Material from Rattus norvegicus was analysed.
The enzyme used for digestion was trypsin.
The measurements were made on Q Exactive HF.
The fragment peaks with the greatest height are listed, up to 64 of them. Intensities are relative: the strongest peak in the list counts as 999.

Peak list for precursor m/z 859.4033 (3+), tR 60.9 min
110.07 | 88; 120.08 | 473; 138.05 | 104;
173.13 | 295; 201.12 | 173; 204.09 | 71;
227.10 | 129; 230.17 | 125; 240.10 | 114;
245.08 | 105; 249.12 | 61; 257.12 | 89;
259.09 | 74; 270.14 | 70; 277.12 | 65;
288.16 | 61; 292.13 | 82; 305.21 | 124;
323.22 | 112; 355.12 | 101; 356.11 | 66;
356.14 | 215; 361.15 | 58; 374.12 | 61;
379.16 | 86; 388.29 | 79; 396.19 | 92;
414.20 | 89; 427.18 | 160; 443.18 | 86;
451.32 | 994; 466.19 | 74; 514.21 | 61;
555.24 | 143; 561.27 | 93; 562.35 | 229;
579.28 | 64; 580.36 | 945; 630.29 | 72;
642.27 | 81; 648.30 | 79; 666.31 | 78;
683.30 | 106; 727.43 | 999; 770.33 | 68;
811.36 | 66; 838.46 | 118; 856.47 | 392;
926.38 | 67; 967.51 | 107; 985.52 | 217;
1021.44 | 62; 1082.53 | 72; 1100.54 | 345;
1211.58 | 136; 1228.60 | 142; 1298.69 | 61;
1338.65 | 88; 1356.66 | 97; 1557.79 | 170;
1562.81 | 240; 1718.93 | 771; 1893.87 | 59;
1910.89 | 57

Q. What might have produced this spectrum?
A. SLSSGFSPEEAQQQDEEFEK[TMTpro]
Conf.: 99%
Competing matches: nothing close

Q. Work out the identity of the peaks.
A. 727.43 y3+, 451.32 y1+, 580.36 y2+, 120.08 imm F, 856.47 y4+, 1100.54 y6+, 173.13 a2+, 562.35 y2-H2O+, 985.52 y5+, 356.14 int PEE, 201.12 b2+, 427.18 int PEEA, 555.24 int PEEAQ, 1228.60 y7+, 1211.58 y7-NH3+, 227.10 int PE, 305.21 cleaved tag, 838.46 y4-H2O+, 967.51 y5-H2O+, 683.30 int PEEAQQ, 245.08 int DE, 1356.66 y8+, 561.27 b6-H2O+, 257.12 int QQ, 414.20 b5-H2O+, 1338.65 y8-H2O+, 379.16 int SSGF, 443.18 int SPEE, 292.13 int SGF, 648.30 b7-H2O+, 666.31 b7+, 259.09 int EE, 1082.53 y6-H2O+, 270.14 b3-H2O+, 356.11 int DEE-H2O, 277.12 int EF, 579.28 b6+, 1021.44 b10+, 249.12 int EF-CO, 288.16 b3+, 374.12 int DEE, 1893.87 y13-NH3+, 1910.89 y13+

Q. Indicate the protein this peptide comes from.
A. Tankyrase 1 binding protein 1 (Tnks1bp1, D3ZF26), residues 968 to 987.

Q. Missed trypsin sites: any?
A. No site was missed.

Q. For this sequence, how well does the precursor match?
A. Theoretical m/z 859.4035; mass error -0.2 ppm.